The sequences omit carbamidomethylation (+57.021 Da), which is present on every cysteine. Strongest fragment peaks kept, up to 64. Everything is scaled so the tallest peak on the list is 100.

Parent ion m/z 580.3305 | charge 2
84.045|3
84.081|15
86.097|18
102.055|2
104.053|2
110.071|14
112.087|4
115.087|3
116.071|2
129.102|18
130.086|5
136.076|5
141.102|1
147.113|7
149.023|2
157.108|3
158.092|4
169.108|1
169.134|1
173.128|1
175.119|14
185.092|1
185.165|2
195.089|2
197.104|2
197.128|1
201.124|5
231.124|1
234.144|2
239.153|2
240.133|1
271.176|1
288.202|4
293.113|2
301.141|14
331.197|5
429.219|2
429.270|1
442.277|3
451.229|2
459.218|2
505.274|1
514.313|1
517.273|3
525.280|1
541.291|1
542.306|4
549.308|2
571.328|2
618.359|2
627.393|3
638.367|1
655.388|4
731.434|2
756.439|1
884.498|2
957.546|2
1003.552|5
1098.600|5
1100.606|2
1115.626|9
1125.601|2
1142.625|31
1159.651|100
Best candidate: RGNTIITQTR, probability 0.99
Modifications: none; Elemental formula: C47H86N18O16; Calculated monoisotopic mass: 1158.6469 Da; Bonds covered: 7 of 9; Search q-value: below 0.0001; From protein: DnaJ homolog subfamily B member 9 (G4VEK3); Organism: Schistosoma mansoni; Order not shown by the fragments: G2-T4
Fragment annotation: parent = 1159.651, immonium L/I = 86.097, y1 = 175.119, y9 = 1003.552, b6 = 655.388, y1-NH3 = 158.092, immonium R-NH3 = 112.087, b5 = 542.306, immonium Q-NH3 = 84.045, a6 = 627.393, y1-H2O = 157.108, y5 = 618.359, b8 = 884.498, b4 = 429.219, y6 = 731.434, parent-H2O 2+ = 571.328, b2-NH3 = 197.104, b7 = 756.439, y4 = 505.274, a5 = 514.313, b6-NH3 = 638.367, b5-NH3 = 525.280

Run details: Sample: Schistosoma mansoni. The sample: material: male head; time: adult, 45 days after mouse infection; sex: male. Protein digestion was performed with trypsin.